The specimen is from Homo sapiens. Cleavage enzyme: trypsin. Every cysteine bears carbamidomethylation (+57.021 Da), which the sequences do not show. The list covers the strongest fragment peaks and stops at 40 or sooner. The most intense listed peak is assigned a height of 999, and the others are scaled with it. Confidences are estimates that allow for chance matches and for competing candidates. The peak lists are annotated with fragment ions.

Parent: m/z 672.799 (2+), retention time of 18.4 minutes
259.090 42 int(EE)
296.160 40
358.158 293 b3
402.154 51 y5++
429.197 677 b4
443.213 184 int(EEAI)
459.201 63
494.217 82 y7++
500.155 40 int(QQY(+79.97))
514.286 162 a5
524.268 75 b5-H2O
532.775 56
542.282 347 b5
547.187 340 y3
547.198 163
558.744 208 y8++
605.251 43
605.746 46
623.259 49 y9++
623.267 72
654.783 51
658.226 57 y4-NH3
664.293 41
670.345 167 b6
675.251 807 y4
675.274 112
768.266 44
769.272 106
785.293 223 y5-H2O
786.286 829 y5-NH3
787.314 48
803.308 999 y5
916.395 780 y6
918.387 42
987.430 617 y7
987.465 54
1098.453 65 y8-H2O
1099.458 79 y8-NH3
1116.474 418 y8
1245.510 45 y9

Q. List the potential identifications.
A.
1. VEEAIQQY(+79.97)ER (prob. 0.99)

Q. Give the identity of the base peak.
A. The peak at m/z 803.308 is the ion y5, which here means the last 5 residues (QQYER), charge 1+.